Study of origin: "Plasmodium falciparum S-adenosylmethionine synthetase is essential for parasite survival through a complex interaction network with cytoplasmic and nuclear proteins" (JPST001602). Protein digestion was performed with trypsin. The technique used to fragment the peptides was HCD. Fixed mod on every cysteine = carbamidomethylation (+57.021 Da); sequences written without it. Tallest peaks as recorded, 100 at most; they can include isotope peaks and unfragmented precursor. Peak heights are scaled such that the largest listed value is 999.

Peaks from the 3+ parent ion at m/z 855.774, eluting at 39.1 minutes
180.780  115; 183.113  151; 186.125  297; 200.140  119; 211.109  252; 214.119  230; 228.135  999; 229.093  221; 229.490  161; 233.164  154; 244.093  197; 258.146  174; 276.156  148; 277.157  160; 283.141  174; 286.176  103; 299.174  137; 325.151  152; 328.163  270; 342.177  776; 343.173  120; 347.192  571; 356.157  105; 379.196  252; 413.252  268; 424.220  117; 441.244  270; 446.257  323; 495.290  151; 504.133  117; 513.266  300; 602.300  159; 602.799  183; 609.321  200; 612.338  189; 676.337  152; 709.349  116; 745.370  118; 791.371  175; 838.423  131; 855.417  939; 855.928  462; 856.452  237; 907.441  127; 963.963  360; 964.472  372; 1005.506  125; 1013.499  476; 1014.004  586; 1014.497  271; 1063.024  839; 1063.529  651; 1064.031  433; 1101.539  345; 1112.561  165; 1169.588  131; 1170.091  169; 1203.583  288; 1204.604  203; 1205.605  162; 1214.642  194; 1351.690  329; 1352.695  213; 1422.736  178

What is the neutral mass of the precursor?
Taking the proton mass 1.00728 off the m/z and then multiplying by 3 gives 2564.300 Da.

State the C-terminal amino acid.
K (lysine).

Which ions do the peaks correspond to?
276.156 = y2 +EK | 347.192 = y3 +A | 446.257 = y4 +V | 609.321 = y5 +Y | 1101.539 = y9 | 1214.642 = y10 +L | 1422.736 = y12 +AH | 963.963 = y16 2+ | 1013.499 = y17 2+ +V | 1063.024 = y18 2+ +V | 1112.561 = y19 2+ +V | 1169.588 = y20 2+ +N | 228.135 = b2 +LN | 342.177 = b3 +N | 441.244 = b4 +V | 1351.690 = b12 | 676.337 = b12 2+ | 258.146 = y2-H2O | 211.109 = b2-NH3 | 325.151 = b3-NH3 | 424.220 = b4-NH3 | 200.140 = a2 | 413.252 = a4 | 186.125 = int. NV-CO | 214.119 = int. NV | 229.093 = int. NN | 244.093 = int. NE | 277.157 = int. YL | 328.163 = int. NNV | 964.472 = y16 2+ iso1 | 1014.004 = y17 2+ iso1 | 1014.497 = y17 2+ iso2 | 1063.529 = y18 2+ iso1 | 1064.031 = y18 2+ iso2 | 1170.091 = y20 2+ iso1 | 1352.695 = b12 iso1

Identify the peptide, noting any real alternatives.
1. LNNVVVNENFAHLSEYLYVAEK (0.99)

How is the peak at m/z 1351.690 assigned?
The ion b12 accounts for m/z 1351.690: the first 12 residues (LNNVVVNENFAH), charge 1+.

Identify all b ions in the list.
b2, b3, b4 and b12.

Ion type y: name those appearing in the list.
y2, y3, y4, y5, y9, y10, y12, y16, y17, y18, y19 and y20.